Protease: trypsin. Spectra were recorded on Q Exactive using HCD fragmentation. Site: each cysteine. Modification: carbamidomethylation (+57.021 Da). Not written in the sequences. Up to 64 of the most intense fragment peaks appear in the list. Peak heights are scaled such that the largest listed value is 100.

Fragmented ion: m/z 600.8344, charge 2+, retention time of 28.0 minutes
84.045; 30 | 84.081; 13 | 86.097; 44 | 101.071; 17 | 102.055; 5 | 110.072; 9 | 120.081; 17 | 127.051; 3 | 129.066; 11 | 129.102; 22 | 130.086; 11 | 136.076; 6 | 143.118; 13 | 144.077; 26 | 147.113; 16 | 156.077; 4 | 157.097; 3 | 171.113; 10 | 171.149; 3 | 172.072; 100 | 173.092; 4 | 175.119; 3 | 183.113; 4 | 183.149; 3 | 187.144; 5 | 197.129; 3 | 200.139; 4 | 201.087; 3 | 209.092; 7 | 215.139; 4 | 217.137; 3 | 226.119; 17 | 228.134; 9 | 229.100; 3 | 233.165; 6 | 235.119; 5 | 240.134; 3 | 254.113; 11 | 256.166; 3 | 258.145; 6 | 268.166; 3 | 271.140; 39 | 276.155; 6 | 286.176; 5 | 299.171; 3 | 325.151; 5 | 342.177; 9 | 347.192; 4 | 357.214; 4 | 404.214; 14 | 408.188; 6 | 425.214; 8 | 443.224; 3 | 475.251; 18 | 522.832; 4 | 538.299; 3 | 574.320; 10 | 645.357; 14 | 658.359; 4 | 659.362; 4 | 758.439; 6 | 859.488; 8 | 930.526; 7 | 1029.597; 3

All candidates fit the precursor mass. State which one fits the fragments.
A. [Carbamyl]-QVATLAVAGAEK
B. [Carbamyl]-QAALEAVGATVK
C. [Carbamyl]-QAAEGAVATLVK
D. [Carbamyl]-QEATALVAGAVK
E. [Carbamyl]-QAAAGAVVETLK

Chosen: A ([Carbamyl]-QVATLAVAGAEK).

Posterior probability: 0.90
Identified fragments: 172.072 b1; 86.097 L/I immonium; 271.140 b2; 84.045 E-H2O immonium; 144.077 a1; 129.102 y1-H2O; 475.251 y5; 101.071 Q immonium; 147.113 y1; 645.357 y7; 404.214 y4; 143.118 internal VA-CO; 84.081 K-NH3 immonium; 254.113 b2-NH3; 130.086 y1-NH3; 129.066 internal AG; 171.113 internal VA; 574.320 y6; 228.134 internal VAG; 342.177 b3; 859.488 y9; 425.214 b4-H2O; 930.526 y10; 258.145 y2-H2O; 758.439 y8; 276.155 y2; 187.144 internal TL-CO; 286.176 internal ATL; 102.055 E immonium; 325.151 b3-NH3; 357.214 internal ATLA; 173.092 internal AT; 215.139 internal TL; 347.192 y3; 268.166 internal ATL-H2O; 299.171 internal AVAG; 197.129 internal TL-H2O; 538.299 b5-H2O; 201.087 internal AE; 443.224 b4; 1029.597 y11